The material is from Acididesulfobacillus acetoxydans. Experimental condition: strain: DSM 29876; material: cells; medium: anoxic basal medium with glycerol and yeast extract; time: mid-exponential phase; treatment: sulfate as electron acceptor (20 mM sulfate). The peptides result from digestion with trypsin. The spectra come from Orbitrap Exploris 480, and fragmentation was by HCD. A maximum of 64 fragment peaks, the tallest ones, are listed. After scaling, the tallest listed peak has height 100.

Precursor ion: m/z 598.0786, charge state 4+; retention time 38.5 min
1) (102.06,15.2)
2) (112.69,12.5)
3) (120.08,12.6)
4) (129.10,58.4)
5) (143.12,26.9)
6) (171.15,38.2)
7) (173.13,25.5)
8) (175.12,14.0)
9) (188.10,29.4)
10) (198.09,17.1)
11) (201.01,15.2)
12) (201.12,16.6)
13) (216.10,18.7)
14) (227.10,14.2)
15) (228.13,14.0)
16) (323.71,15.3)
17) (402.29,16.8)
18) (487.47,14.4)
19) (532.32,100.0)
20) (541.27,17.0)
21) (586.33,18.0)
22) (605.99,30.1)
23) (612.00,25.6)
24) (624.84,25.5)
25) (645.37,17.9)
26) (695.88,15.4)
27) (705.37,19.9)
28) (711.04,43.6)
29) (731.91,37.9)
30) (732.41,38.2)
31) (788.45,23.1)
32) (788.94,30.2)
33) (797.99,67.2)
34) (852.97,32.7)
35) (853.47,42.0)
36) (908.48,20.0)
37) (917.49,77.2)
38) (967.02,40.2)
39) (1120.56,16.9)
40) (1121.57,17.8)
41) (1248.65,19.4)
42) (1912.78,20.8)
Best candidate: AGINTVEELTLKTEEDMIKVR
Confidence in the match: very strong
Mods: none | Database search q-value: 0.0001 | Protein: DNA-directed RNA polymerase subunit alpha (rpoA, A0A8S0W1Z5) | Position in protein: 269-289 | Stretches of unproven order: A1-T5, T10-L11, T13-D16, M17-I18, K19-V20
Peak assignments:
1) (102.06,15.2) imm(E)
2) (112.69,12.5) ?
3) (120.08,12.6) ?
4) (129.10,58.4) ?
5) (143.12,26.9) ?
6) (171.15,38.2) ?
7) (173.13,25.5) ?
8) (175.12,14.0) y1+
9) (188.10,29.4) ?
10) (198.09,17.1) ?
11) (201.01,15.2) ?
12) (201.12,16.6) ?
13) (216.10,18.7) ?
14) (227.10,14.2) ?
15) (228.13,14.0) ?
16) (323.71,15.3) y5++
17) (402.29,16.8) y3+
18) (487.47,14.4) ?
19) (532.32,100.0) ?
20) (541.27,17.0) ?
21) (586.33,18.0) ?
22) (605.99,30.1) ?
23) (612.00,25.6) y15+++
24) (624.84,25.5) y10++
25) (645.37,17.9) ?
26) (695.88,15.4) ?
27) (705.37,19.9) ?
28) (711.04,43.6) ?
29) (731.91,37.9) y12++
30) (732.41,38.2) y12++ isotope
31) (788.45,23.1) y13++
32) (788.94,30.2) y13++ isotope
33) (797.99,67.2) ?
34) (852.97,32.7) y14++
35) (853.47,42.0) y14++ isotope
36) (908.48,20.0) y15-H2O++
37) (917.49,77.2) y15++
38) (967.02,40.2) y16++
39) (1120.56,16.9) y9+
40) (1121.57,17.8) y9+ isotope
41) (1248.65,19.4) y10+
42) (1912.78,20.8) ?